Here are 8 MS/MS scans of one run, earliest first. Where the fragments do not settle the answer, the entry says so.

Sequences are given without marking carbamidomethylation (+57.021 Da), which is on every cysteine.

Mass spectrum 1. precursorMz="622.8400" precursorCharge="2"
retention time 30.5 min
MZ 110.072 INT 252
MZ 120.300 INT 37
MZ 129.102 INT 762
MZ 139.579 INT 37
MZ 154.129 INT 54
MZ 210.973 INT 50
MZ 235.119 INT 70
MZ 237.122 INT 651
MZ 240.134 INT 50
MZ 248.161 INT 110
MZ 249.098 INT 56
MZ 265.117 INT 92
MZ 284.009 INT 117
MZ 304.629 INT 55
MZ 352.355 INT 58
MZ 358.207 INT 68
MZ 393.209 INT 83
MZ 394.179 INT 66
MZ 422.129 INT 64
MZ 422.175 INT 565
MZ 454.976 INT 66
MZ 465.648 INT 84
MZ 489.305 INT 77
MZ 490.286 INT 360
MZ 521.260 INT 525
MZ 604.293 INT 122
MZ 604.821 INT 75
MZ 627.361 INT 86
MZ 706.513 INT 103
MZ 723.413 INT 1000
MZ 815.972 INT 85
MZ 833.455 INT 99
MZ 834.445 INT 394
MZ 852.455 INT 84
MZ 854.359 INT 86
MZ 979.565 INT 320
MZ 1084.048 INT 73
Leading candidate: TYKQPHLQTK via the M+1 peak (confidence 90%)
Modified residues: none | Protein's organism: Homo sapiens
Fragment annotation:
MZ 110.072 INT 252 <H immonium>
MZ 120.300 INT 37 <unknown>
MZ 129.102 INT 762 <y1-H2O>
MZ 139.579 INT 37 <unknown>
MZ 154.129 INT 54 <unknown>
MZ 210.973 INT 50 <unknown>
MZ 235.119 INT 70 <int PH>
MZ 237.122 INT 651 <a2>
MZ 240.134 INT 50 <unknown>
MZ 248.161 INT 110 <y2>
MZ 249.098 INT 56 <unknown>
MZ 265.117 INT 92 <b2>
MZ 284.009 INT 117 <unknown>
MZ 304.629 INT 55 <unknown>
MZ 352.355 INT 58 <unknown>
MZ 358.207 INT 68 <y3-H2O>
MZ 393.209 INT 83 <b3>
MZ 394.179 INT 66 <unknown>
MZ 422.129 INT 64 <unknown>
MZ 422.175 INT 565 <unknown>
MZ 454.976 INT 66 <unknown>
MZ 465.648 INT 84 <unknown>
MZ 489.305 INT 77 <y4>
MZ 490.286 INT 360 <y8 2+>
MZ 521.260 INT 525 <unknown>
MZ 604.293 INT 122 <unknown>
MZ 604.821 INT 75 <unknown>
MZ 627.361 INT 86 <unknown>
MZ 706.513 INT 103 <unknown>
MZ 723.413 INT 1000 <y6>
MZ 815.972 INT 85 <unknown>
MZ 833.455 INT 99 <y7-H2O>
MZ 834.445 INT 394 <y7-NH3>
MZ 852.455 INT 84 <unknown>
MZ 854.359 INT 86 <unknown>
MZ 979.565 INT 320 <y8>
MZ 1084.048 INT 73 <unknown>

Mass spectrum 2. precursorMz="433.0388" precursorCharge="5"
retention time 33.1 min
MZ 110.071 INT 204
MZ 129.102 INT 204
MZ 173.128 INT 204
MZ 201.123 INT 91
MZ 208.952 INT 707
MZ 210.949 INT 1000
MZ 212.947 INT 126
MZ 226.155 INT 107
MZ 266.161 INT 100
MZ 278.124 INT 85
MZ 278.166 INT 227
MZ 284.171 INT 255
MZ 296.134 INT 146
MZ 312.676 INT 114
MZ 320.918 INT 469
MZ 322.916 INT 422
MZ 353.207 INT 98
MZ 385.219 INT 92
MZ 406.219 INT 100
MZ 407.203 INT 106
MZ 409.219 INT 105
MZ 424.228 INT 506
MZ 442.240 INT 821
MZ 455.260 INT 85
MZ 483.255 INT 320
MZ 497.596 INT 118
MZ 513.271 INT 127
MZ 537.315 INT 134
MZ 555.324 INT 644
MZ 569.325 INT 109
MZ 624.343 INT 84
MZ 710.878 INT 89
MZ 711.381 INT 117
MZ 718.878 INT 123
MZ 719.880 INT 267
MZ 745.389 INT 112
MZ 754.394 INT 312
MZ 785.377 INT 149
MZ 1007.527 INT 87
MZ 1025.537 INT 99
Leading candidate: KSAHVTVSGGTPKGEAVLGTHK (confidence 90%)
Modified residues: none | Protein's organism: Homo sapiens
Fragment annotation:
MZ 110.071 INT 204 <H immonium>
MZ 129.102 INT 204 <y1-H2O>
MZ 173.128 INT 204 <int VT-CO>
MZ 201.123 INT 91 <int VT>
MZ 208.952 INT 707 <unknown>
MZ 210.949 INT 1000 <unknown>
MZ 212.947 INT 126 <unknown>
MZ 226.155 INT 107 <int PK>
MZ 266.161 INT 100 <y2-H2O>
MZ 278.124 INT 85 <int SAH-H2O>
MZ 278.166 INT 227 <y5 2+>
MZ 284.171 INT 255 <y2>
MZ 296.134 INT 146 <int SAH>
MZ 312.676 INT 114 <b6 2+>
MZ 320.918 INT 469 <unknown>
MZ 322.916 INT 422 <unknown>
MZ 353.207 INT 98 <b7-H2O 2+>
MZ 385.219 INT 92 <y3>
MZ 406.219 INT 100 <b4-H2O>
MZ 407.203 INT 106 <b4-NH3>
MZ 409.219 INT 105 <int AHVT>
MZ 424.228 INT 506 <b4>
MZ 442.240 INT 821 <y4>
MZ 455.260 INT 85 <unknown>
MZ 483.255 INT 320 <int PKGEA>
MZ 497.596 INT 118 <unknown>
MZ 513.271 INT 127 <b11 2+>
MZ 537.315 INT 134 <y5-H2O>
MZ 555.324 INT 644 <y5>
MZ 569.325 INT 109 <unknown>
MZ 624.343 INT 84 <b6>
MZ 710.878 INT 89 <y15-H2O 2+>
MZ 711.381 INT 117 <y15-H2O 2+ isotope>
MZ 718.878 INT 123 <b15 2+>
MZ 719.880 INT 267 <y15 2+>
MZ 745.389 INT 112 <b16-H2O 2+>
MZ 754.394 INT 312 <b16 2+>
MZ 785.377 INT 149 <unknown>
MZ 1007.527 INT 87 <b11-H2O>
MZ 1025.537 INT 99 <b11>

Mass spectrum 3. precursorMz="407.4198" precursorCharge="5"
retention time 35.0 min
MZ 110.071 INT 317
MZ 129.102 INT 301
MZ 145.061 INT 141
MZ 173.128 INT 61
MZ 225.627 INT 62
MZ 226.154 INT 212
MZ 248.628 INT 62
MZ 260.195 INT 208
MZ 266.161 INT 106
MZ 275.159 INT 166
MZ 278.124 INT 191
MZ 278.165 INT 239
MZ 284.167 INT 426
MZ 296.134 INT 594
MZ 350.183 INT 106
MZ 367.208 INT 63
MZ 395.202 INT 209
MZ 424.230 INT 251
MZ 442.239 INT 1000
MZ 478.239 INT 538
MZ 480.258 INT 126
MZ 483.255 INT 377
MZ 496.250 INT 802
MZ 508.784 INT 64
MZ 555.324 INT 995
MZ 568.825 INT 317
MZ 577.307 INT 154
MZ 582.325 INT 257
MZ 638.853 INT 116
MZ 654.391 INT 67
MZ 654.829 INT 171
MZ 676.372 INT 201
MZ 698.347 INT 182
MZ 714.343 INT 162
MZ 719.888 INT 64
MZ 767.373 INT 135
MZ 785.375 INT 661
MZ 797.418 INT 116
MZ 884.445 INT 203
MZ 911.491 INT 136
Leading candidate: SAHVTVSGGTPKGEAVLGTHK (confidence 99%)
Modified residues: none | Protein's organism: Homo sapiens
Fragment annotation:
MZ 110.071 INT 317 <H immonium>
MZ 129.102 INT 301 <y1-H2O>
MZ 145.061 INT 141 <int SG>
MZ 173.128 INT 61 <unknown>
MZ 225.627 INT 62 <unknown>
MZ 226.154 INT 212 <int PK>
MZ 248.628 INT 62 <b5 2+>
MZ 260.195 INT 208 <unknown>
MZ 266.161 INT 106 <y2-H2O>
MZ 275.159 INT 166 <unknown>
MZ 278.124 INT 191 <b3-H2O>
MZ 278.165 INT 239 <y5 2+>
MZ 284.167 INT 426 <y2>
MZ 296.134 INT 594 <b3>
MZ 350.183 INT 106 <unknown>
MZ 367.208 INT 63 <y3-H2O>
MZ 395.202 INT 209 <b4>
MZ 424.230 INT 251 <y4-H2O>
MZ 442.239 INT 1000 <y4>
MZ 478.239 INT 538 <b5-H2O>
MZ 480.258 INT 126 <y15 3+>
MZ 483.255 INT 377 <int PKGEA>
MZ 496.250 INT 802 <b5>
MZ 508.784 INT 64 <unknown>
MZ 555.324 INT 995 <y5>
MZ 568.825 INT 317 <y11 2+>
MZ 577.307 INT 154 <b6-H2O>
MZ 582.325 INT 257 <int PKGEAV>
MZ 638.853 INT 116 <y13-H2O 2+>
MZ 654.391 INT 67 <y6>
MZ 654.829 INT 171 <b14 2+>
MZ 676.372 INT 201 <y14 2+>
MZ 698.347 INT 182 <unknown>
MZ 714.343 INT 162 <unknown>
MZ 719.888 INT 64 <y15 2+>
MZ 767.373 INT 135 <unknown>
MZ 785.375 INT 661 <unknown>
MZ 797.418 INT 116 <unknown>
MZ 884.445 INT 203 <unknown>
MZ 911.491 INT 136 <y9>

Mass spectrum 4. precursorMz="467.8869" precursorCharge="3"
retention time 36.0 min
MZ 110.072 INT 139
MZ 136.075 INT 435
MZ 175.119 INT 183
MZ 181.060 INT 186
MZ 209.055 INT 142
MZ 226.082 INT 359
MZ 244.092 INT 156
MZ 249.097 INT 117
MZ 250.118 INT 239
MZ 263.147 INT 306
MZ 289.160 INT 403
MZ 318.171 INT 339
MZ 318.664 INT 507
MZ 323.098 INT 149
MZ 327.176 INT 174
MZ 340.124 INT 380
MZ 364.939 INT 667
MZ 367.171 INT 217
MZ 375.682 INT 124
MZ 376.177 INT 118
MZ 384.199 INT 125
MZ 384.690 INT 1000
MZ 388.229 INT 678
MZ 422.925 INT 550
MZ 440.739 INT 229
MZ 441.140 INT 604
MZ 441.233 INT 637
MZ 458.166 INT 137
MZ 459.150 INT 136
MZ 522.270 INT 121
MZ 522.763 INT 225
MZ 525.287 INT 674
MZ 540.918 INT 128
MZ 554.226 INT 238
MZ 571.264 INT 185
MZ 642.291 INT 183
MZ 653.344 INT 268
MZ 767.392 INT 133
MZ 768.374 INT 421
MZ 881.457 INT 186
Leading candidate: ENNYLN[Deamidated]QHVNR (confidence 99%)
Modified residues: deamidation on N6 | Protein's organism: Homo sapiens
Fragment annotation:
MZ 110.072 INT 139 <H immonium>
MZ 136.075 INT 435 <Y immonium>
MZ 175.119 INT 183 <y1>
MZ 181.060 INT 186 <unknown>
MZ 209.055 INT 142 <unknown>
MZ 226.082 INT 359 <b2-H2O>
MZ 244.092 INT 156 <b2>
MZ 249.097 INT 117 <unknown>
MZ 250.118 INT 239 <unknown>
MZ 263.147 INT 306 <y4 2+>
MZ 289.160 INT 403 <y2>
MZ 318.171 INT 339 <unknown>
MZ 318.664 INT 507 <y5-NH3 2+>
MZ 323.098 INT 149 <unknown>
MZ 327.176 INT 174 <y5 2+>
MZ 340.124 INT 380 <b3-H2O>
MZ 364.939 INT 667 <unknown>
MZ 367.171 INT 217 <unknown>
MZ 375.682 INT 124 <unknown>
MZ 376.177 INT 118 <y6-NH3 2+>
MZ 384.199 INT 125 <unknown>
MZ 384.690 INT 1000 <y6 2+>
MZ 388.229 INT 678 <y3>
MZ 422.925 INT 550 <unknown>
MZ 440.739 INT 229 <unknown>
MZ 441.140 INT 604 <unknown>
MZ 441.233 INT 637 <y7 2+>
MZ 458.166 INT 137 <unknown>
MZ 459.150 INT 136 <unknown>
MZ 522.270 INT 121 <unknown>
MZ 522.763 INT 225 <y8 2+>
MZ 525.287 INT 674 <y4>
MZ 540.918 INT 128 <unknown>
MZ 554.226 INT 238 <unknown>
MZ 571.264 INT 185 <unknown>
MZ 642.291 INT 183 <unknown>
MZ 653.344 INT 268 <y5>
MZ 767.392 INT 133 <unknown>
MZ 768.374 INT 421 <y6>
MZ 881.457 INT 186 <y7>

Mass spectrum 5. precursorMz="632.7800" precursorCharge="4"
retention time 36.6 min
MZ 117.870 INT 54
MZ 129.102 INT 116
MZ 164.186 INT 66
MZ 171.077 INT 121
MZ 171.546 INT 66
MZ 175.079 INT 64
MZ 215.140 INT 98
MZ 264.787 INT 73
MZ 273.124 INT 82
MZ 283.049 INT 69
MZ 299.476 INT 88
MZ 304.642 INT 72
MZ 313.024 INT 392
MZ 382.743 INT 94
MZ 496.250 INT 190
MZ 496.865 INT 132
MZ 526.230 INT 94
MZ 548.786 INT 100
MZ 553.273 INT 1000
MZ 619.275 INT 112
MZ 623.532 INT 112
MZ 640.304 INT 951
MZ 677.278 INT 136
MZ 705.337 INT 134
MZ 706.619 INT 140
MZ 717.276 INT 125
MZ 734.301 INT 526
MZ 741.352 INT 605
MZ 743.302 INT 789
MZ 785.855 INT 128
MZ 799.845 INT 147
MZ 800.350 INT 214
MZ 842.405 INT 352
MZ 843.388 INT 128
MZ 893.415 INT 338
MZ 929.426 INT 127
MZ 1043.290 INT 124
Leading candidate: EIKDSTSQHDDDNISTTSGFSSR via the M+1 peak (confidence 30%); alternatively EIKDSTSQHDDDN[Deamidated]ISTTSGFSSR (confidence 30%); alternatively EIKDSTSQ[Deamidated]HDDDNISTTSGFSSR (confidence 25%)
Protein's organism: Homo sapiens
Fragment annotation (best match):
MZ 117.870 INT 54 <unknown>
MZ 129.102 INT 116 <unknown>
MZ 164.186 INT 66 <unknown>
MZ 171.077 INT 121 <unknown>
MZ 171.546 INT 66 <unknown>
MZ 175.079 INT 64 <unknown>
MZ 215.140 INT 98 <a2>
MZ 264.787 INT 73 <unknown>
MZ 273.124 INT 82 <unknown>
MZ 283.049 INT 69 <unknown>
MZ 299.476 INT 88 <unknown>
MZ 304.642 INT 72 <unknown>
MZ 313.024 INT 392 <unknown>
MZ 382.743 INT 94 <unknown>
MZ 496.250 INT 190 <y4>
MZ 496.865 INT 132 <unknown>
MZ 526.230 INT 94 <unknown>
MZ 548.786 INT 100 <unknown>
MZ 553.273 INT 1000 <y5>
MZ 619.275 INT 112 <unknown>
MZ 623.532 INT 112 <unknown>
MZ 640.304 INT 951 <y6>
MZ 677.278 INT 136 <b12-H2O 2+>
MZ 705.337 INT 134 <unknown>
MZ 706.619 INT 140 <unknown>
MZ 717.276 INT 125 <unknown>
MZ 734.301 INT 526 <b13-H2O 2+>
MZ 741.352 INT 605 <y7>
MZ 743.302 INT 789 <b13 2+>
MZ 785.855 INT 128 <unknown>
MZ 799.845 INT 147 <b14 2+>
MZ 800.350 INT 214 <b14 2+ isotope>
MZ 842.405 INT 352 <y8>
MZ 843.388 INT 128 <unknown>
MZ 893.415 INT 338 <unknown>
MZ 929.426 INT 127 <y9>
MZ 1043.290 INT 124 <unknown>

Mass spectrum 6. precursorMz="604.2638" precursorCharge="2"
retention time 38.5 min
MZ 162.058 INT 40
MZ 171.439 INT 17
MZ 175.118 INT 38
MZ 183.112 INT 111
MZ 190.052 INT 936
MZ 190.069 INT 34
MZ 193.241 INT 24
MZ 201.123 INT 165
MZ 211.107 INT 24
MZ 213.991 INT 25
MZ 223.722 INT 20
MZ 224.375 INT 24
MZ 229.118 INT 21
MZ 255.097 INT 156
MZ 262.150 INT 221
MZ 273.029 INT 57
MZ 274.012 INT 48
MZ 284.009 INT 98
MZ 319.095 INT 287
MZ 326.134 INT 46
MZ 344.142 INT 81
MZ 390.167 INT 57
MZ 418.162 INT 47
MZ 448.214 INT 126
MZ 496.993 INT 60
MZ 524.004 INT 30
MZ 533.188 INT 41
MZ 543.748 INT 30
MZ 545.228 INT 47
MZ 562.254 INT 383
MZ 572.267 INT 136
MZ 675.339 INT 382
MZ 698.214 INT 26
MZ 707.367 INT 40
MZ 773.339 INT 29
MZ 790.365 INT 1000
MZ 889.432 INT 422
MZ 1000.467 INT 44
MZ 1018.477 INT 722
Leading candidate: [Acetyl]-M[Oxidation]EVDINGESR (confidence 99%)
Modified residues: acetylation on the N-terminus and oxidation on M1 | Protein's organism: Homo sapiens
Fragment annotation:
MZ 162.058 INT 40 <a1>
MZ 171.439 INT 17 <unknown>
MZ 175.118 INT 38 <y1>
MZ 183.112 INT 111 <unknown>
MZ 190.052 INT 936 <b1>
MZ 190.069 INT 34 <unknown>
MZ 193.241 INT 24 <unknown>
MZ 201.123 INT 165 <int EV-CO>
MZ 211.107 INT 24 <int EV-H2O>
MZ 213.991 INT 25 <unknown>
MZ 223.722 INT 20 <unknown>
MZ 224.375 INT 24 <unknown>
MZ 229.118 INT 21 <int EV>
MZ 255.097 INT 156 <b2-CH4SO>
MZ 262.150 INT 221 <y2>
MZ 273.029 INT 57 <unknown>
MZ 274.012 INT 48 <unknown>
MZ 284.009 INT 98 <unknown>
MZ 319.095 INT 287 <b2>
MZ 326.134 INT 46 <int EVD-H2O>
MZ 344.142 INT 81 <int EVD>
MZ 390.167 INT 57 <a3>
MZ 418.162 INT 47 <b3>
MZ 448.214 INT 126 <y4>
MZ 496.993 INT 60 <unknown>
MZ 524.004 INT 30 <unknown>
MZ 533.188 INT 41 <b4>
MZ 543.748 INT 30 <unknown>
MZ 545.228 INT 47 <y5-NH3>
MZ 562.254 INT 383 <y5>
MZ 572.267 INT 136 <precursor-CH4SO 2+>
MZ 675.339 INT 382 <y6>
MZ 698.214 INT 26 <unknown>
MZ 707.367 INT 40 <unknown>
MZ 773.339 INT 29 <y7-NH3>
MZ 790.365 INT 1000 <y7>
MZ 889.432 INT 422 <y8>
MZ 1000.467 INT 44 <y9-H2O>
MZ 1018.477 INT 722 <y9>

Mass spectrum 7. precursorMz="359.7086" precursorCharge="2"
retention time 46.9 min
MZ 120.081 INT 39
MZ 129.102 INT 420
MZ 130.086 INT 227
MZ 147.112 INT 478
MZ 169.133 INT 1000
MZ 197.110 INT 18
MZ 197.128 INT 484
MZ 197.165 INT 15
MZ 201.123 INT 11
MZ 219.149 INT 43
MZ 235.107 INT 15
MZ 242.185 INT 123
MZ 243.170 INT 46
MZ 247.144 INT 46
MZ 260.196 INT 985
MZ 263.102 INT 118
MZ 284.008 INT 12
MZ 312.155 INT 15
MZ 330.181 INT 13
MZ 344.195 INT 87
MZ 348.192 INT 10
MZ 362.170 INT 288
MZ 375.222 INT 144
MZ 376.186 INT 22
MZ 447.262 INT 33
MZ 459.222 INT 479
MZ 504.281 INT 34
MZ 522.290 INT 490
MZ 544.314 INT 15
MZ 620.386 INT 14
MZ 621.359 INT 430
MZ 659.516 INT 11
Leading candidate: PVFDLK (confidence 98%)
Modified residues: none
Fragment annotation:
MZ 120.081 INT 39 <F immonium>
MZ 129.102 INT 420 <y1-H2O>
MZ 130.086 INT 227 <y1-NH3>
MZ 147.112 INT 478 <y1>
MZ 169.133 INT 1000 <a2>
MZ 197.110 INT 18 <unknown>
MZ 197.128 INT 484 <b2>
MZ 197.165 INT 15 <unknown>
MZ 201.123 INT 11 <unknown>
MZ 219.149 INT 43 <int VF-CO>
MZ 235.107 INT 15 <int FD-CO>
MZ 242.185 INT 123 <y2-H2O>
MZ 243.170 INT 46 <y2-NH3>
MZ 247.144 INT 46 <int VF>
MZ 260.196 INT 985 <y2>
MZ 263.102 INT 118 <int FD>
MZ 284.008 INT 12 <unknown>
MZ 312.155 INT 15 <unknown>
MZ 330.181 INT 13 <unknown>
MZ 344.195 INT 87 <b3>
MZ 348.192 INT 10 <unknown>
MZ 362.170 INT 288 <int VFD>
MZ 375.222 INT 144 <y3>
MZ 376.186 INT 22 <int FDL>
MZ 447.262 INT 33 <unknown>
MZ 459.222 INT 479 <b4>
MZ 504.281 INT 34 <y4-H2O>
MZ 522.290 INT 490 <y4>
MZ 544.314 INT 15 <unknown>
MZ 620.386 INT 14 <unknown>
MZ 621.359 INT 430 <y5>
MZ 659.516 INT 11 <unknown>

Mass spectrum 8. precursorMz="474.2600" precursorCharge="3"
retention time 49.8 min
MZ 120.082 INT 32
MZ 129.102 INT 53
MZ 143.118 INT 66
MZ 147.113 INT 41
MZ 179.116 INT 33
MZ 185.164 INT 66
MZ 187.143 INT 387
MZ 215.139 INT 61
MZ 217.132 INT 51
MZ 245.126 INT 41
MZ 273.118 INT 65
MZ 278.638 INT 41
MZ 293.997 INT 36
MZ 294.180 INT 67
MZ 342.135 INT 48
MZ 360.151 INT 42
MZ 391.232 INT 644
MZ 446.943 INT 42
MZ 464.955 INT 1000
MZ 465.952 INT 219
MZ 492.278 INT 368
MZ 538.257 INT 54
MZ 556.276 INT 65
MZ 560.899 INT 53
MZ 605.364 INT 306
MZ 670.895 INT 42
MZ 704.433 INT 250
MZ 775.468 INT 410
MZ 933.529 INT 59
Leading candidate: TITGN[Deamidated]SAAVITPFK (confidence 98%)
Modified residues: deamidation on N5 | Protein's organism: Homo sapiens
Fragment annotation:
MZ 120.082 INT 32 <F immonium>
MZ 129.102 INT 53 <y1-H2O>
MZ 143.118 INT 66 <unknown>
MZ 147.113 INT 41 <y1>
MZ 179.116 INT 33 <unknown>
MZ 185.164 INT 66 <unknown>
MZ 187.143 INT 387 <a2>
MZ 215.139 INT 61 <b2>
MZ 217.132 INT 51 <int PF-CO>
MZ 245.126 INT 41 <int PF>
MZ 273.118 INT 65 <unknown>
MZ 278.638 INT 41 <unknown>
MZ 293.997 INT 36 <unknown>
MZ 294.180 INT 67 <y2>
MZ 342.135 INT 48 <unknown>
MZ 360.151 INT 42 <unknown>
MZ 391.232 INT 644 <y3>
MZ 446.943 INT 42 <unknown>
MZ 464.955 INT 1000 <unknown>
MZ 465.952 INT 219 <unknown>
MZ 492.278 INT 368 <y4>
MZ 538.257 INT 54 <unknown>
MZ 556.276 INT 65 <unknown>
MZ 560.899 INT 53 <unknown>
MZ 605.364 INT 306 <y5>
MZ 670.895 INT 42 <unknown>
MZ 704.433 INT 250 <y6>
MZ 775.468 INT 410 <y7>
MZ 933.529 INT 59 <y9>

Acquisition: The sample originates from Homo sapiens. Digestion protease: trypsin. Peptides were fragmented with HCD.